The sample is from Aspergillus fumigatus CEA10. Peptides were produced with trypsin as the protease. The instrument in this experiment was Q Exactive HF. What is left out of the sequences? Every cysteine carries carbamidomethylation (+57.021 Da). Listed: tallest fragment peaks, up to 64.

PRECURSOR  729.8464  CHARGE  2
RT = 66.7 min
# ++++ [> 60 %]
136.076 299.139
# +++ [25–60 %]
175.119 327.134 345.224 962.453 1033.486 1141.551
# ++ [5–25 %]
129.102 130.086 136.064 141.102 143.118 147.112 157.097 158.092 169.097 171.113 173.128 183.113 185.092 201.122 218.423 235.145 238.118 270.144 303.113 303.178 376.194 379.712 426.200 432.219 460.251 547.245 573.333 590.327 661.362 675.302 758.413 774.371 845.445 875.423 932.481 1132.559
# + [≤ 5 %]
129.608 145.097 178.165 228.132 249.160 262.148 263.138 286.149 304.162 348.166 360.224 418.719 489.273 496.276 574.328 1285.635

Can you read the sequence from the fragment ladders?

The 2+ precursor ion, m/z 729.8464, has neutral mass 1457.678 Da.

y ladder as read from the C-terminus, with water plus a proton (19.018) as the base:
y1 175.119: +156.101 = R
y2 303.178: +128.059 = Q
y3 432.219: +129.041 = E
y4 547.245: +115.026 = D
y5 675.302: +128.057 = Q
y6 774.371: +99.069 = V
y7 875.423: +101.052 = T
y8 962.453: +87.030 = S
y9 1033.486: +71.033 = A
y10 1132.559: +99.073 = V
The whole peptide (MH+) lies 326.13 above the last y ion, matching a mass that would fit Y + Y

b-ion ladder, read starting at the N-terminus, from a single proton (1.007):
b2 327.134: +326.127 = a mass that would fit Y + Y
b3 426.200: +99.066 = V

Together the steps give <gap 326.127>VASTVQDEQR, with each open stretch written as its mass.

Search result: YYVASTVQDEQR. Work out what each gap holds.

YY weighs 326.127, for the gap of 326.127.
Total: 1457.679 Da calculated, 1457.678 Da from the precursor.

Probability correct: 99%
Assignments:
- immonium Y, 136.076
- int VA-CO, 143.118
- y1-NH3, 158.092
- int VA, 171.113
- int TV-CO, 173.128
- y1, 175.119
- int TV-H2O, 183.113
- int TV, 201.122
- int VQ, 228.132
- int YV-CO, 235.145
- int YV, 263.138
- y2-NH3, 286.149
- a2, 299.139
- y2, 303.178
- b2, 327.134
- b3, 426.200
- y3, 432.219
- y4, 547.245
- y5, 675.302
- y6, 774.371
- y7, 875.423
- y8, 962.453
- y9, 1033.486
- y10, 1132.559